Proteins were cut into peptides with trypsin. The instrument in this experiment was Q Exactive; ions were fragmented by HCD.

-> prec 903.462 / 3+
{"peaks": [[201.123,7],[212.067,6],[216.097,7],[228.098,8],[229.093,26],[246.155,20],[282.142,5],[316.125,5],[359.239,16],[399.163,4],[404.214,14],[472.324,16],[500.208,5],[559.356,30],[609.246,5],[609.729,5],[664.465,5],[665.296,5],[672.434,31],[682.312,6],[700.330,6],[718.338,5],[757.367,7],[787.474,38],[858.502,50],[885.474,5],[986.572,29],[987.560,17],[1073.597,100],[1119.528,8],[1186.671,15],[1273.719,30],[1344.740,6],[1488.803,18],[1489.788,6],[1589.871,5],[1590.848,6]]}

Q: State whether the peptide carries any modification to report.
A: Nope.

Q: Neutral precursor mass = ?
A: Evaluating 3 × (m/z − 1.00728) gives 2707.364 Da.

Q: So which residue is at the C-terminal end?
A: R = arginine.

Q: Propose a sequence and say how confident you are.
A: NNSTTSLSSNITGSASISQADLSLLAR, confident, 99%

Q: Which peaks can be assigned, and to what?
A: 246.16 [y2+], 359.24 [y3+], 472.32 [y4+], 559.36 [y5+], 672.43 [y6+], 787.47 [y7+], 858.50 [y8+], 986.57 [y9+], 1073.60 [y10+], 1186.67 [y11+], 1273.72 [y12+], 1344.74 [y13+], 1488.80 [y15+], 1589.87 [y16+], 229.09 [b2+], 316.13 [b3+], 718.34 [b7+], 1119.53 [b11+], 212.07 [b2-NH3+], 399.16 [b4-H2O+], 500.21 [b5-H2O+], 700.33 [b7-H2O+], 201.12 [int SL], 216.10 [int SQ]

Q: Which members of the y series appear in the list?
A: y2, y3, y4, y5, y6, y7, y8, y9, y10, y11, y12, y13, y15 and y16.

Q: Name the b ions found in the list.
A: b2, b3, b7 and b11.

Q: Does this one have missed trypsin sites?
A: It has none.